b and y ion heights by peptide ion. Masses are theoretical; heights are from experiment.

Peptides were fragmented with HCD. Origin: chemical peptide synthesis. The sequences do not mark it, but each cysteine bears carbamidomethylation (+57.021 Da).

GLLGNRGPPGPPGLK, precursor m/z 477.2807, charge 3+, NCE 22
(147.113,6) (y(1))
(171.113,123) (b(2))
(256.166,2) (y(5)^2)
(284.197,28) (b(3))
(284.676,2) (y(6)^2)
(306.185,2) (b(6)^2)
(333.203,3) (y(7)^2)
(334.696,4) (b(7)^2)
(341.218,4) (b(4))
(381.729,12) (y(8)^2)
(383.222,19) (b(8)^2)
(410.240,13) (y(9)^2)
(414.271,2) (y(4))
(431.748,2) (b(9)^2)
(460.259,3) (b(10)^2)
(488.290,4) (y(10)^2)
(511.324,11) (y(5))
(545.312,35) (y(11)^2)
(568.345,12) (y(6))
(573.823,610) (y(12)^2)
(630.365,999) (y(13)^2)
(665.398,80) (y(7))
(668.384,22) (b(7))
(762.451,4) (y(8))
(819.472,5) (y(9))
(1113.616,2) (b(12))

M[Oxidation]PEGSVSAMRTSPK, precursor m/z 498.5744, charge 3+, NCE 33
(147.113,375) (y(1))
(244.166,391) (y(2))
(245.095,187) (b(2))
(331.198,53) (y(3))
(374.138,108) (b(3))
(395.716,60) (y(7)^2)
(432.245,57) (y(4))
(439.232,487) (y(8)^2)
(488.766,336) (y(9)^2)
(531.739,65) (b(10)^2)
(532.282,179) (y(10)^2)
(560.793,801) (y(11)^2)
(582.263,88) (b(11)^2)
(625.314,999) (y(12)^2)
(673.840,757) (y(13)^2)
(719.387,187) (y(6))
(790.424,304) (y(7))
(877.456,557) (y(8))
(976.524,105) (y(9))
(1120.578,104) (y(11))

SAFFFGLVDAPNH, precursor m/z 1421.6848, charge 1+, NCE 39
(156.077,999) (y(1))
(159.076,129) (b(2))
(270.120,352) (y(2))
(306.145,578) (b(3))
(367.172,511) (y(3))
(438.210,203) (y(4))
(453.213,101) (b(4))
(553.237,46) (y(5))
(657.303,41) (b(6))

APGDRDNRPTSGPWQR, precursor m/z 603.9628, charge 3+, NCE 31
(169.097,22) (b(2))
(175.119,142) (y(1))
(226.119,13) (b(3))
(293.658,16) (y(4)^2)
(341.146,9) (b(4))
(365.685,8) (y(6)^2)
(441.712,155) (b(8)^2)
(464.735,42) (y(8)^2)
(497.247,14) (b(5))
(540.763,8) (b(10)^2)
(584.279,58) (b(11)^2)
(586.310,37) (y(4))
(599.807,999) (y(10)^2)
(612.274,423) (b(6))
(612.789,117) (b(12)^2)
(643.331,49) (y(5))
(657.321,33) (y(11)^2)
(661.316,20) (b(13)^2)
(726.317,14) (b(7))
(730.363,61) (y(6))
(754.355,87) (b(14)^2)
(818.385,113) (b(15)^2)
(821.396,11) (y(14)^2)
(831.411,28) (y(7))
(928.464,166) (y(8))

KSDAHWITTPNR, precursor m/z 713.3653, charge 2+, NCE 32
(175.119,999) (y(1))
(386.215,180) (y(3))
(487.262,109) (y(4))
(512.770,145) (y(8)^2)
(539.257,237) (b(5))
(588.310,310) (y(5))
(649.318,201) (y(11)^2)
(701.394,299) (y(6))
(725.337,138) (b(6))
(838.421,122) (b(7))
(887.473,525) (y(7))
(1024.532,165) (y(8))
(1040.516,115) (b(9))
(1251.612,136) (b(11))
(1297.628,99) (y(11))

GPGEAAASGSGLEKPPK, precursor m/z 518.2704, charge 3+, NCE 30
(147.113,289) (y(1))
(155.081,462) (b(2))
(171.113,69) (y(3)^2)
(212.103,195) (b(3))
(244.166,160) (y(2))
(341.146,280) (b(4))
(341.218,450) (y(3))
(356.224,59) (y(6)^2)
(384.734,114) (y(7)^2)
(412.183,149) (b(5))
(428.250,54) (y(8)^2)
(456.761,130) (y(9)^2)
(469.313,116) (y(4))
(500.277,319) (y(10)^2)
(535.796,324) (y(11)^2)
(571.314,526) (y(12)^2)
(598.356,161) (y(5))
(606.833,953) (y(13)^2)
(655.323,92) (b(15)^2)
(671.354,256) (y(14)^2)
(698.310,98) (b(9))
(699.865,999) (y(15)^2)
(768.461,157) (y(7))
(912.515,128) (y(9))
(999.547,96) (y(10))

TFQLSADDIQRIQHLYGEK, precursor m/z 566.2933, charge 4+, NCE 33
(147.113,156) (y(1))
(249.123,296) (b(2))
(333.177,170) (y(3))
(373.695,36) (y(6)^2)
(377.182,149) (b(3))
(462.261,56) (y(11)^3)
(490.266,41) (b(4))
(496.240,320) (y(4))
(500.604,27) (y(12)^3)
(538.946,90) (y(13)^3)
(562.625,112) (y(14)^3)
(572.317,74) (y(9)^2)
(591.636,233) (y(15)^3)
(609.324,155) (y(5))
(636.346,218) (y(10)^2)
(692.888,276) (y(11)^2)
(694.862,82) (b(12)^2)
(746.383,149) (y(6))
(750.402,383) (y(12)^2)
(807.915,725) (y(13)^2)
(843.434,502) (y(14)^2)
(874.442,65) (y(7))
(886.950,999) (y(15)^2)
(943.492,99) (y(16)^2)
(987.526,53) (y(8))

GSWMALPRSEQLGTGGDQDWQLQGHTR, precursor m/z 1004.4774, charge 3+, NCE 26
(175.119,148) (y(1))
(276.167,266) (y(2))
(331.140,395) (b(3))
(413.226,179) (y(3))
(420.228,59) (y(7)^2)
(462.181,124) (b(4))
(470.247,804) (y(4))
(513.267,402) (y(8)^2)
(533.218,312) (b(5))
(570.781,67) (y(9)^2)
(598.306,667) (y(5))
(622.298,44) (b(11)^2)
(634.810,347) (y(10)^2)
(646.302,260) (b(6))
(692.324,63) (y(11)^2)
(707.351,36) (b(13)^2)
(711.390,604) (y(6))
(720.834,119) (y(12)^2)
(749.345,205) (y(13)^2)
(757.875,60) (b(14)^2)
(799.869,154) (y(14)^2)
(828.380,292) (y(15)^2)
(839.448,411) (y(7))
(884.922,179) (y(16)^2)
(899.456,57) (b(8))
(948.951,96) (y(17)^2)
(986.488,87) (b(9))
(993.952,81) (b(19)^2)
(1025.528,341) (y(8))
(1086.992,74) (b(20)^2)
(1115.530,146) (b(10))
(1140.554,193) (y(9))
(1151.021,84) (b(21)^2)
(1183.565,999) (y(21)^2)
(1207.563,91) (b(22)^2)
(1240.107,327) (y(22)^2)
(1243.589,195) (b(11))
(1268.613,141) (y(10))
(1275.626,609) (y(23)^2)
(1341.146,239) (y(24)^2)
(1356.673,206) (b(12))
(1368.633,54) (b(25)^2)
(1383.640,80) (y(11))
(1413.694,104) (b(13))
(1440.661,110) (y(12))
(1497.683,190) (y(13))
(1514.742,90) (b(14))
(1571.763,55) (b(15))
(1655.752,97) (y(15))
(1743.812,75) (b(17))
(1986.897,58) (b(19))

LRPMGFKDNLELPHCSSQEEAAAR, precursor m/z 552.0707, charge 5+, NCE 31
(175.119,322) (y(1))
(194.619,25) (y(4)^2)
(246.156,315) (y(2))
(270.192,137) (b(2))
(317.193,560) (y(3))
(388.230,999) (y(4))
(473.252,51) (b(8)^2)
(517.273,524) (y(5))
(530.274,238) (b(9)^2)
(550.292,105) (b(14)^3)
(555.307,66) (b(5))
(586.816,127) (b(10)^2)
(603.636,173) (b(15)^3)
(632.647,104) (b(16)^3)
(646.315,329) (y(6))
(651.337,238) (b(11)^2)
(661.657,222) (b(17)^3)
(702.376,362) (b(6))
(704.344,168) (b(18)^3)
(707.879,124) (b(12)^2)
(747.358,141) (b(19)^3)
(824.935,91) (b(14)^2)
(945.497,77) (b(8))
(948.438,55) (y(9))
(948.466,55) (b(16)^2)